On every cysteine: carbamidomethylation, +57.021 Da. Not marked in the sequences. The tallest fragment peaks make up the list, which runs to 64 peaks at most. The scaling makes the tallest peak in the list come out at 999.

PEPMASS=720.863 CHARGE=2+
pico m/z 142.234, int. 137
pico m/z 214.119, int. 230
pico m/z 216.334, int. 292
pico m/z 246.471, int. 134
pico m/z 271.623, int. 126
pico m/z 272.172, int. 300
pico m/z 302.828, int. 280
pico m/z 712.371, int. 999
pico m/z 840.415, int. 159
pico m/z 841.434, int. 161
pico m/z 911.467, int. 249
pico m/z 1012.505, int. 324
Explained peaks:
- 272.172: y_2
- 712.371: y_6
- 911.467: y_8
- 1012.505: y_9
- 214.119: b_2
Proposed sequence: VNNTTAQPQSQPR (prob. 90%)
Elemental formula: C58H97N21O22
Organism: Proteus mirabilis
Neutral mass: 1439.711 Da

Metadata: Species listed for the study: Candida albicans and Proteus mirabilis HI4320. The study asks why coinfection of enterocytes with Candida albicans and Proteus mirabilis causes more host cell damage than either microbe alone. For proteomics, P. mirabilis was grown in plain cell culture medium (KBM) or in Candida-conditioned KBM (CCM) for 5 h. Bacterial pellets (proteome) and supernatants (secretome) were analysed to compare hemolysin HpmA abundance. The sample was digested using trypsin. The spectra were recorded on Q Exactive HF.